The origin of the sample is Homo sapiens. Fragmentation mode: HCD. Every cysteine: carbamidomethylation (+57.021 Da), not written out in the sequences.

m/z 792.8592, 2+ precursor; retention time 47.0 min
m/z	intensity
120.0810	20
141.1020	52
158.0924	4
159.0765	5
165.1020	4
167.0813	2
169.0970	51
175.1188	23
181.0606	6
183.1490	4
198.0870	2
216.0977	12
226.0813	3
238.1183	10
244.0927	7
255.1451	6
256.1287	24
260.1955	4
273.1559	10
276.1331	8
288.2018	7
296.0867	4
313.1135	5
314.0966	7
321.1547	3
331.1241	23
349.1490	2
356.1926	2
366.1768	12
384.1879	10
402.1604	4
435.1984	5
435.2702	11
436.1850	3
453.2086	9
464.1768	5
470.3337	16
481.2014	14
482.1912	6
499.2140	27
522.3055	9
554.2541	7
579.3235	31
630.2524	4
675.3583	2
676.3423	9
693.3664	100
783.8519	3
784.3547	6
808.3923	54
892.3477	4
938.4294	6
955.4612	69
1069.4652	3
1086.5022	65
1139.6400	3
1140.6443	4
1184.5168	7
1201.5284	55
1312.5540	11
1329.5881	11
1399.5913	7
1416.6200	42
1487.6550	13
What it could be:
1) PASQDMFDNGSFLR | almost certain
Mods: none
Share of listed intensity explained: 87%
Observed mass: 1583.704 Da
Residues whose order the peaks leave open: none
Marked peaks: y1+ = 175.1188; y2+ = 288.2018; y3+ = 435.2702; y4+ = 522.3055; y5+ = 579.3235; y6+ = 693.3664; y7+ = 808.3923; y8+ = 955.4612; y9+ = 1086.5022; y10+ = 1201.5284; y11+ = 1329.5881; y12+ = 1416.6200; y13+ = 1487.6550; b2+ = 169.0970; b3+ = 256.1287; b4+ = 384.1879; b5+ = 499.2140; b6+ = 630.2524; b8+ = 892.3477; y1-NH3+ = 158.0924; y6-H2O+ = 675.3583; y6-NH3+ = 676.3423; y8-NH3+ = 938.4294; y9-NH3+ = 1069.4652; y11-NH3+ = 1312.5540; y12-NH3+ = 1399.5913; b3-H2O+ = 238.1183; b4-H2O+ = 366.1768; b5-H2O+ = 481.2014; b5-NH3+ = 482.1912; a2+ = 141.1020; a4+ = 356.1926; prec-H2O++ = 783.8519; int(AS) = 159.0765; int(SQ-H2O) = 198.0870; int(SQ) = 216.0977; int(QD) = 244.0927; int(SQD-H2O) = 313.1135; int(SQD) = 331.1241; int(ASQD) = 402.1604; immonium F = 120.0810; prec-H2O++ 13C = 784.3547